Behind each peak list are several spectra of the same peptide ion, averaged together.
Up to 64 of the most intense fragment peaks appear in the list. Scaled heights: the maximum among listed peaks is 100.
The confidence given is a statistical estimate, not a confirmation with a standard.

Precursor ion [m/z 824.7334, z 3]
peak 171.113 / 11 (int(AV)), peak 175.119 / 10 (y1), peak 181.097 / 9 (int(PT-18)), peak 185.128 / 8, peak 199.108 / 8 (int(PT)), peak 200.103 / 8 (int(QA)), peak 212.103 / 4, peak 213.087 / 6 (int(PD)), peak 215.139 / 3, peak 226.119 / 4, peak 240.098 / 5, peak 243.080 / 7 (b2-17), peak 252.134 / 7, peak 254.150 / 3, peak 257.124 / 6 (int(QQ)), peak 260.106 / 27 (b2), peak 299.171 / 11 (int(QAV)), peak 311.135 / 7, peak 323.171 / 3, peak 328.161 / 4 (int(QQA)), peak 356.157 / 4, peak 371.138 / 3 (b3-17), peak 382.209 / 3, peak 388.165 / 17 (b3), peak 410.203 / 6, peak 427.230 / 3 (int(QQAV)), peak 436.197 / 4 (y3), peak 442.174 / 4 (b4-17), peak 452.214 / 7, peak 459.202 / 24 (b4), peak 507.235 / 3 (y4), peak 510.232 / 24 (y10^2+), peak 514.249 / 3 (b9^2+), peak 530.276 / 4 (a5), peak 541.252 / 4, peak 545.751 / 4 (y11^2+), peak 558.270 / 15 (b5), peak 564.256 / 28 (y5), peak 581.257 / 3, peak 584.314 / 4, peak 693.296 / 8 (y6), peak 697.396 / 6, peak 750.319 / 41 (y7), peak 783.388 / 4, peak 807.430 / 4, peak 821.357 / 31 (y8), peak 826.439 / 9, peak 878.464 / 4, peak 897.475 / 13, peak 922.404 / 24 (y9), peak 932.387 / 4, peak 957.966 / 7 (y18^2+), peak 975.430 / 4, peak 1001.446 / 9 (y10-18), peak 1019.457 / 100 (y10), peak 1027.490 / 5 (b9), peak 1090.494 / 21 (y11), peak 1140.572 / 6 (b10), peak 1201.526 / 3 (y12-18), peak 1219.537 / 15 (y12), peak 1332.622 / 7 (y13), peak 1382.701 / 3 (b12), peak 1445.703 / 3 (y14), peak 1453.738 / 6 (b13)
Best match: MQQAVPDKELLEAPTAGEGATC(+57.02)R
Confidence in the match: 0.99
Next best: none in contention
Elemental formula: C102H170N30O37S2; Explained intensity: 81%; Cleavages seen: 17 of 22; Protein match: Quinolinate synthase (nadA, P11458); Order not shown by the fragments: M1-Q2, P6-E9, T21-C22

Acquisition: The sample under study is from Escherichia coli. Fragmentation by HCD.